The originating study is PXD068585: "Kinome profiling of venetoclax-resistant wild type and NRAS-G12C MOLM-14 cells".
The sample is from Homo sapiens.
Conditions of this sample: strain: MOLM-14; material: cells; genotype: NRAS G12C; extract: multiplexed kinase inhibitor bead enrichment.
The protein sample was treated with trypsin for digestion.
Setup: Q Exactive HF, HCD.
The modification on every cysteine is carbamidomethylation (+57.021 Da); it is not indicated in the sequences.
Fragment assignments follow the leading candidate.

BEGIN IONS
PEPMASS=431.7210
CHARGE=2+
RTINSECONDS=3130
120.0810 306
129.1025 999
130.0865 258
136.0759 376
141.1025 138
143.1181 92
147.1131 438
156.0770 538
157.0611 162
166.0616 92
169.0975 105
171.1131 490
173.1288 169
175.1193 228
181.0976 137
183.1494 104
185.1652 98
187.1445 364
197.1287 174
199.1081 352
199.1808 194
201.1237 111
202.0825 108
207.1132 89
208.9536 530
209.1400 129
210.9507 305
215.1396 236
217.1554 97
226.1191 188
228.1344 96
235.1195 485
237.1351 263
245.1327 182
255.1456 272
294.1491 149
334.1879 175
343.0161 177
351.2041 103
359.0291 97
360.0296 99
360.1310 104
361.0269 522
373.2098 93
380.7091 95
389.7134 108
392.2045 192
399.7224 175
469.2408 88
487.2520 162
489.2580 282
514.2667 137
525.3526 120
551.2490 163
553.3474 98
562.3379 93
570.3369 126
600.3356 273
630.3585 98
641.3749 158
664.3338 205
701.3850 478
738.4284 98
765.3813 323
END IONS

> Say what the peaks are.
y1-H2O 129.10
a2 171.11
y6-CH4SO 701.39
y1 147.11
b2 199.11
y6 765.38
y5-CH4SO 600.34
y1-NH3 130.09
y5 664.33
precursor-CH4SO 2+ 399.72
y4 551.25
y4-CH4SO 487.25
y2 294.15
b2-H2O 181.10

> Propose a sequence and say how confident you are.
PTIEQM(+15.99)K (prob. 0.99)